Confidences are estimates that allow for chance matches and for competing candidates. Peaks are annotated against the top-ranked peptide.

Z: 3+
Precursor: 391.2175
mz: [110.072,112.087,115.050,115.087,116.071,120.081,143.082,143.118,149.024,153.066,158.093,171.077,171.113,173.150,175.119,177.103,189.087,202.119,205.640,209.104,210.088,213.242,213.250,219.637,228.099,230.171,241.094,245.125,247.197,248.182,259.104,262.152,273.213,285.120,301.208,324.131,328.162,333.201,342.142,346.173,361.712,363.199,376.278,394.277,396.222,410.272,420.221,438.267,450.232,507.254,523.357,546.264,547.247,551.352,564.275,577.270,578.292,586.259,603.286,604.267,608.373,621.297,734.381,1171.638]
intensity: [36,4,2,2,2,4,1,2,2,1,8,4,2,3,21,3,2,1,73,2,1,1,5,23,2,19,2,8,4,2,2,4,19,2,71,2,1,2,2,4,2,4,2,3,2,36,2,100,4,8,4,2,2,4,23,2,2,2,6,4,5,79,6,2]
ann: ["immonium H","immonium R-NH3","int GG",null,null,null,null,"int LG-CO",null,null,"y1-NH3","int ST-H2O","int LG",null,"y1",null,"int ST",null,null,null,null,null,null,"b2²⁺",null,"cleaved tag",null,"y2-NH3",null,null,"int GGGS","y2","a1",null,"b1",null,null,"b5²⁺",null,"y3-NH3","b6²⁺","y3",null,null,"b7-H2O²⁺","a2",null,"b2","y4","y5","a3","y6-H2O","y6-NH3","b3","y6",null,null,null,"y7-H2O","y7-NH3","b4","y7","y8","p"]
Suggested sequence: (tmt)-AHLGGGSTSR
How sure: 0.99
Share of listed intensity explained: 80% | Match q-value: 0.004 | Source protein: Dolichyl-diphosphooligosaccharide--protein glycosyltransferase subunit 1 (RPN1, P04843) | Protein positions: 56-65 | Organism: Homo sapiens | Neutral mass: 1170.631 Da | Termini: one end was not made by the enzyme | Order not fixed by the main ion series: none

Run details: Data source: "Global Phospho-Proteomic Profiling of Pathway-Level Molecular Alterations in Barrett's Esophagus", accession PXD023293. Sample organism: Homo sapiens. Sample details: material: esophageal biopsy; multiplexed: Barrett's esophagus, paired adjacent normal and non-Barrett's control biopsies. The proteins were cleaved with trypsin. Instrument: Q Exactive HF-X. Note that fragments of known charge are reported as if singly charged.